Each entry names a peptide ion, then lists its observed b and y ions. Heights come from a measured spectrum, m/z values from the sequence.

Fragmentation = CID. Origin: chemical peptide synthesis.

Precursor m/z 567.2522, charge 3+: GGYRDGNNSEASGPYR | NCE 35
650.33: 100 y(6)
525.72: 91 b(10)++
579.29: 86 y(5)
492.26: 70 y(4)
604.75: 58 b(12)++
779.37: 44 y(7)
461.19: 33 b(9)++
435.24: 30 y(3)
633.77: 23 y(12)++
549.24: 14 b(5)
561.23: 12 b(11)++
417.68: 9 b(8)++
834.35: 9 b(8)
720.31: 7 b(7)
763.32: 7 b(15)++
866.40: 7 y(8)
921.38: 7 b(9)
325.67: 5 y(6)++
434.21: 5 b(4)
547.75: 5 y(10)++
606.26: 5 b(6)
1050.42: 5 b(10)
290.15: 2 y(5)++
433.70: 2 y(8)++
490.73: 2 y(9)++

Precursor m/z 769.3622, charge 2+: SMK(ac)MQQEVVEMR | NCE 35
660.33: 100 y(10)++
435.20: 77 y(3)
1149.54: 71 y(9)
1103.52: 59 b(9)
1018.50: 54 y(8)
534.27: 49 y(4)
725.85: 46 y(11)++
1004.45: 39 b(8)
389.19: 38 b(3)
648.28: 31 b(5)
890.44: 29 y(7)
762.38: 26 y(6)
306.16: 24 y(2)
1363.61: 22 b(11)
633.34: 16 y(5)
905.39: 16 b(7)
616.79: 15 b(10)++
520.23: 14 b(4)
682.31: 13 b(11)++
1232.56: 12 b(10)
453.20: 11 b(7)++
1319.64: 10 y(10)
502.73: 9 b(8)++
776.34: 9 b(6)
509.75: 7 y(8)++
552.26: 6 b(9)++
575.27: 6 y(9)++
445.72: 4 y(7)++
388.68: 3 b(6)++
219.08: 2 b(2)

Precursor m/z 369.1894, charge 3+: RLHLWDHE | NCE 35
407.25: 100 b(3)
350.16: 65 y(5)++
479.75: 47 b(7)++
586.23: 39 y(4)
400.15: 19 y(3)
204.13: 17 b(3)++
285.12: 16 y(2)
148.06: 15 y(1)
411.22: 14 b(6)++
270.19: 11 b(2)
699.31: 10 y(5)
260.67: 9 b(4)++
520.34: 9 b(4)
821.44: 8 b(6)
353.71: 6 b(5)++
418.69: 6 y(6)++
706.41: 3 b(5)
293.62: 1 y(4)++

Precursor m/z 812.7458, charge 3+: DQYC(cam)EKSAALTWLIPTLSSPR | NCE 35
757.42: 100 y(7)
840.41: 84 b(14)++
1039.52: 56 b(18)++
783.87: 47 b(13)++
870.50: 34 y(8)
634.28: 20 b(11)++
983.59: 19 y(9)
727.32: 17 b(12)++
359.20: 14 y(3)
527.22: 11 b(9)++
939.46: 11 b(16)++
1053.43: 11 b(9)
1083.03: 10 b(19)++
567.19: 9 b(4)
635.86: 9 y(11)++
696.23: 9 b(5)
996.00: 9 b(17)++
692.40: 8 y(12)++
763.44: 8 y(14)++
888.93: 8 b(15)++
911.36: 8 b(7)
1131.56: 8 b(20)++
660.37: 7 y(6)
1097.07: 7 y(19)++
435.76: 6 y(8)++
446.24: 6 y(4)
585.34: 6 y(10)++
1169.67: 6 y(10)
379.21: 5 y(7)++
824.32: 5 b(6)
935.53: 5 y(17)++
982.39: 5 b(8)
1166.51: 5 b(10)
272.17: 4 y(2)
583.76: 4 b(10)++
1267.56: 4 b(11)
456.18: 3 b(7)++
559.32: 3 y(5)
1015.54: 2 y(18)++
1161.10: 2 y(20)++
1270.72: 2 y(11)
1383.80: 2 y(12)
1679.81: 2 b(14)
407.16: 1 b(3)
492.30: 1 y(9)++